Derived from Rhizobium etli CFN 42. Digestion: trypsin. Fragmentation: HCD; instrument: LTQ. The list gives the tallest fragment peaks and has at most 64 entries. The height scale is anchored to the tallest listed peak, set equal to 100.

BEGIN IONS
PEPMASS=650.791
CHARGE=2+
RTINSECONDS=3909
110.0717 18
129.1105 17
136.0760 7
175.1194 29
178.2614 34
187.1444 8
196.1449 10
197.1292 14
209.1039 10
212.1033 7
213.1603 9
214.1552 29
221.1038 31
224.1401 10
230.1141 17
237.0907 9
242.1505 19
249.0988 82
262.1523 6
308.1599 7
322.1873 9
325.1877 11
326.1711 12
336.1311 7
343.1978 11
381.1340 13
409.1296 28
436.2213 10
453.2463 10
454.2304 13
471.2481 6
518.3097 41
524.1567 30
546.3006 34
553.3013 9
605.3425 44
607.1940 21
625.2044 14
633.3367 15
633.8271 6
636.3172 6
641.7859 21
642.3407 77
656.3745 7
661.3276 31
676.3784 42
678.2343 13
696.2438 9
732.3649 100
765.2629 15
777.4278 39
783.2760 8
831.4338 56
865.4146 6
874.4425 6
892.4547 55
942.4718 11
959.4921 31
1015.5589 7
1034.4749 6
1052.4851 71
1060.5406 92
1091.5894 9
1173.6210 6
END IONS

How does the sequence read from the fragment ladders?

The precursor m/z of 650.791 at charge 2+ translates to a neutral mass of 1299.567 Da.

y ladder from the C-terminus, baseline water + proton = 19.018:
y1 175.1194: +156.1016 = R
y2 322.1873: +147.0679 = F
y4 518.3097: +196.1224 = tentatively P + V, order unknown
y5 605.3425: +87.0328 = S
y6 676.3784: +71.0359 = A
y7 777.4278: +101.0494 = T
y8 892.4547: +115.0269 = D
y9 1052.4851: +160.0304 = C(+57.02)
From the last y ion to the intact peptide (MH+): 248.09 = tentatively M(+15.99) + T, order unknown

The b series is read from the N-terminus and starts from a proton (1.007):
b2 249.0988: +248.0915 = tentatively M(+15.99) + T, order unknown
b3 409.1296: +160.0308 = C(+57.02)
b4 524.1567: +115.0271 = D
b5 625.2044: +101.0477 = T
b6 696.2438: +71.0394 = A
b7 783.2760: +87.0322 = S

Putting the steps together: {248.0915}C[+57.0215]DTAS{196.1224}FR. This is not a full sequence.

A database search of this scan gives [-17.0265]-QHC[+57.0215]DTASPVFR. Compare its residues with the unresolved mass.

- [-17.0265]-QH: calculated 248.091, observed 248.0915
- PV: calculated 196.121, observed 196.1224
Whole peptide: calculated 1299.567 Da, measured 1299.567.

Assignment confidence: very strong, 99%
Annotated peaks:
* 110.0717 = Imm-H
* 175.1194 = y1
* 197.1292 = int(PV)
* 221.1038 = a2
* 249.0988 = b2
* 322.1873 = y2
* 381.1340 = a3
* 409.1296 = b3
* 518.3097 = y4
* 524.1567 = b4
* 605.3425 = y5
* 607.1940 = b5-H2O
* 625.2044 = b5
* 641.7859 = precursor-H2O++
* 676.3784 = y6
* 678.2343 = b6-H2O
* 696.2438 = b6
* 765.2629 = b7-H2O
* 777.4278 = y7
* 783.2760 = b7
* 874.4425 = y8-H2O
* 892.4547 = y8
* 1034.4749 = y9-H2O
* 1052.4851 = y9
Probable co-eluting peptide: QLTQVADGNLSR (2+, m/z 651.35): b2 242.1505, y2 262.1523, b3 343.1978, y5 546.3006, y6 661.3276, y7 732.3649, y8 831.4338, y9 959.4921, y10 1060.5406, y11 1173.6210